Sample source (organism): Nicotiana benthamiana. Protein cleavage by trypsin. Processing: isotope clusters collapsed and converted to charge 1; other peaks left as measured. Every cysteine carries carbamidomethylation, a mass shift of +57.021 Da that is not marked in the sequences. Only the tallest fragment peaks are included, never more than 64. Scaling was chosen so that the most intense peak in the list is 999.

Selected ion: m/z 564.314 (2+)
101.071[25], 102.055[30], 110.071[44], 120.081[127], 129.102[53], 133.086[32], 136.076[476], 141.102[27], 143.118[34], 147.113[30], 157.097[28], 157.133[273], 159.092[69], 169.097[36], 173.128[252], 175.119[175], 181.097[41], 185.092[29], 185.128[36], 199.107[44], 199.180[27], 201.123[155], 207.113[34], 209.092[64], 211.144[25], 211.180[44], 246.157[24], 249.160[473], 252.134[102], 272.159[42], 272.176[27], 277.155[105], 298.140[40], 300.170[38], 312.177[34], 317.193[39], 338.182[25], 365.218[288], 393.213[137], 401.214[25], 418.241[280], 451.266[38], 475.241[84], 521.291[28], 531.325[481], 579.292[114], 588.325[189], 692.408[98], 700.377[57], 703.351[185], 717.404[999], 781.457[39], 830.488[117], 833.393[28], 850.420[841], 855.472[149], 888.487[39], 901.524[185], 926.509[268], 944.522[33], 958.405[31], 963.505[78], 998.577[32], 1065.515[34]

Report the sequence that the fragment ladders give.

Precursor record: m/z 564.314 | charge 2+ | neutral mass 1126.613 Da.

y series, read from the C-terminus, beginning at water plus a proton (19.018):
y1 175.119: +156.101 = R
y2 246.157: +71.038 = A
y3 317.193: +71.036 = A
y4 418.241: +101.048 = T
y5 531.325: +113.084 = L/I
y6 717.404: +186.079 = W
y7 830.488: +113.084 = L/I
y8 901.524: +71.036 = A
y9 998.577: +97.053 = P
From: last y ion; to: whole peptide (MH+); difference: 129.04 = E

Result: EPAIWITAAR, 1126.613 Da (calculated). Caveat: nothing in these steps tells L from I.

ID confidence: 0.99
Fragment annotation:
* 175.12 = y1
* 246.16 = y2
* 317.19 = y3
* 418.24 = y4
* 531.33 = y5
* 717.40 = y6
* 830.49 = y7
* 901.52 = y8
* 451.27 = y8++
* 998.58 = y9
* 298.14 = b3
* 300.17 = y3-NH3
* 401.21 = y4-NH3
* 700.38 = y6-NH3
* 209.09 = b2-H2O
* 393.21 = b4-H2O
* 579.29 = b5-H2O
* 102.06 = a1
* 199.11 = a2
* 159.09 = W immonium